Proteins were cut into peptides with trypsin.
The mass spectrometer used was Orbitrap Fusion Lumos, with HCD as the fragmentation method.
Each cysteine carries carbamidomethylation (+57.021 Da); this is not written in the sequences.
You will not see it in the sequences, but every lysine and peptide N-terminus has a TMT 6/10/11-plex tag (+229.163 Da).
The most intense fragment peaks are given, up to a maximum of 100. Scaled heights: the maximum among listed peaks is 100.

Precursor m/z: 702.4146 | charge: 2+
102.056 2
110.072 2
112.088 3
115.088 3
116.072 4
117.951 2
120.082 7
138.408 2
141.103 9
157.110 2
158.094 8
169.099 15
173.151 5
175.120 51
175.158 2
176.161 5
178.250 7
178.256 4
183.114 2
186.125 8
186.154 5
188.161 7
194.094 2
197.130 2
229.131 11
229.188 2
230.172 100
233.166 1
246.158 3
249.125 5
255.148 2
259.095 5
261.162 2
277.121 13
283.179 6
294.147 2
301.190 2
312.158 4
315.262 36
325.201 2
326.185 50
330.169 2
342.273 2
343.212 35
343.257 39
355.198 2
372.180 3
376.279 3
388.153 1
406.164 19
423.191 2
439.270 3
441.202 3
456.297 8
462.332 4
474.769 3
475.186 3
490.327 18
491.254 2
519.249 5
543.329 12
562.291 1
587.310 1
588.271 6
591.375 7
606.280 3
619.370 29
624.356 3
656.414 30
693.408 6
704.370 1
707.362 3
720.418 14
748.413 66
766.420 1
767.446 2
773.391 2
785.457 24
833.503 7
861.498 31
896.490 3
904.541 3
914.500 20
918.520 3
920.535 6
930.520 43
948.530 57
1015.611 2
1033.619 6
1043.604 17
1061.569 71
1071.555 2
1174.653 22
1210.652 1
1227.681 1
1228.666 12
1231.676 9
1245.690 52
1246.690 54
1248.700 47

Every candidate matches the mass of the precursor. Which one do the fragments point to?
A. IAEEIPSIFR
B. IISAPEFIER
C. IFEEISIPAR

The answer is C.

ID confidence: 0.99
Fragment ions: 102.056: E immonium, 112.088: R-NH3 immonium, 120.082: F immonium, 141.103: PA-CO internal, 157.110: y1-H2O, 158.094: y1-NH3, 169.099: PA internal, 175.120: y1, 229.131: y2-NH3, 230.172: tag ion, 246.158: y2, 249.125: FE-CO internal, 259.095: EE internal, 277.121: FE internal, 312.158: EIS-H2O internal, 315.262: a1, 325.201: y3-H2O, 326.185: y3-NH3, 330.169: EIS internal, 343.212: y3, 343.257: b1, 372.180: EEI internal, 388.153: FEE-H2O internal, 406.164: FEE internal, 439.270: y4-NH3, 456.297: y4, 462.332: a2, 490.327: b2, 519.249: FEEI internal, 543.329: y5, 591.375: a3, 619.370: b3, 656.414: y6, 693.408: prec-H2O²⁺, 720.418: a4, 748.413: b4, 767.446: y7-H2O, 785.457: y7, 833.503: a5, 861.498: b5, 896.490: y8-H2O, 914.500: y8, 920.535: a6, 930.520: b6-H2O, 948.530: b6, 1043.604: b7-H2O, 1061.569: y9